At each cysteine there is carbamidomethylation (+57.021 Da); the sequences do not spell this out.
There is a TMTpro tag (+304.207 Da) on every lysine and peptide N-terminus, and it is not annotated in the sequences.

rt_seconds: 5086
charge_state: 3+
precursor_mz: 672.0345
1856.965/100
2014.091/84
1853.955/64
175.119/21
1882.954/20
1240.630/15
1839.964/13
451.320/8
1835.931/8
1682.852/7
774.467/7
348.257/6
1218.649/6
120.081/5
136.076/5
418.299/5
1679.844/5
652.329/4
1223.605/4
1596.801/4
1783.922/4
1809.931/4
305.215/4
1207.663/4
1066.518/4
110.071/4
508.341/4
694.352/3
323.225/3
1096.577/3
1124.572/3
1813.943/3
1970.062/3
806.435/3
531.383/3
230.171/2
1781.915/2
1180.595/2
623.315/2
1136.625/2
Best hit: IINEPTAAAIAYGLDR with a sodium ion in place of a proton (+21.982 Da); the site is not settled
ID confidence: 0.40
Could also be: none found
Assignments: 136.076 = imm Y, 175.119 = y1, 305.215 = intact tag, 418.299 = b1, 531.383 = b2, 623.315 = y5, 694.352 = y6, 1136.625 = b8, 1207.663 = b9, 1218.649 = y12, 1596.801 = y15, 2014.091 = precursor

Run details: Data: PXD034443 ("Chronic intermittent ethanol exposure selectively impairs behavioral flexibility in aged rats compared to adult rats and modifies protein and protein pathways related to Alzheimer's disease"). Source species: Rattus norvegicus. Conditions of this sample: material: hippocampus; time: aged (70 weeks old at start); tmt mix: ethanol gavage and water gavage rats; fraction: 3. Enzyme used for proteolysis: trypsin. What were the spectra measured on? Q Exactive HF.